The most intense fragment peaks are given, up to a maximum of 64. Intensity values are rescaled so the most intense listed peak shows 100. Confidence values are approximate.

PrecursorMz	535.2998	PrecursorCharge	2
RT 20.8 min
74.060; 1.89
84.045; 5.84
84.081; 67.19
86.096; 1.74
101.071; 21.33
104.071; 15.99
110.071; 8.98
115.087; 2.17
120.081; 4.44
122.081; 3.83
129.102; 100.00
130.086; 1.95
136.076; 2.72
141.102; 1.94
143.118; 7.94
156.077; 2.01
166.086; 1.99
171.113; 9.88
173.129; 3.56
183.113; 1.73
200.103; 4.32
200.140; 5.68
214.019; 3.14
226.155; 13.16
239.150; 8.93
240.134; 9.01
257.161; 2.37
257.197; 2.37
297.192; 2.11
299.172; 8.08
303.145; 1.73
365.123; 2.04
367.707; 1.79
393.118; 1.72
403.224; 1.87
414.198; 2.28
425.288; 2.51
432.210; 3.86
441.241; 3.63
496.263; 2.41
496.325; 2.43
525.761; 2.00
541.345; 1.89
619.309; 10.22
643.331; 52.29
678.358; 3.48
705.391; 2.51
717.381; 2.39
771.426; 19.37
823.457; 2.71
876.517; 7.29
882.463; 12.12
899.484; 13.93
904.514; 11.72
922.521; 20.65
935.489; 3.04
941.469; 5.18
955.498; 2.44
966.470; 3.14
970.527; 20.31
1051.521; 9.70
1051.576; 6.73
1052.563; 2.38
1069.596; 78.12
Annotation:
166.086: y1
303.145: y2
643.331: y5
771.426: y6
899.484: y7
970.527: y8
171.113: b2
299.172: b3
904.514: b8
882.463: y7-17
441.241: y7-18^2+
143.118: a2
876.517: a8
1069.596: p
84.045: imm Q-17
84.081: imm K-17
101.071: imm Q
110.071: imm H
120.081: imm F
Match: VAQKPRSHF
Confidence: near certain, 99%
Modified residues: none; Precursor error: +2.0 ppm; Matched intensity: 55%; Backbone bonds with an ion: 6 of 8; Protein match: Myb-related protein B (MYBL2, P10244); Position in protein: 645-653; Observed mass: 1068.585 Da; Stretches of unproven order: P5-S7

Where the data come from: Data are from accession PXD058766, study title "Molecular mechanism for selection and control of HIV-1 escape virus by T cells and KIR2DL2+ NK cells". The study covers Homo sapiens and Human immunodeficiency virus 1. Conditions of this sample: strain: CD4.221-C*12:02; material: B lymphoblastoid cells; treatment: HIV-1 NL4-3 PolV472A infection; genotype: virus Pol V472A mutant; time: 3 days post infection; extract: HLA class I peptides (W6/32 immunoprecipitation); fraction: odd fraction pool. Prep note: protease digestion skipped. MS/MS acquired on Q Exactive HF.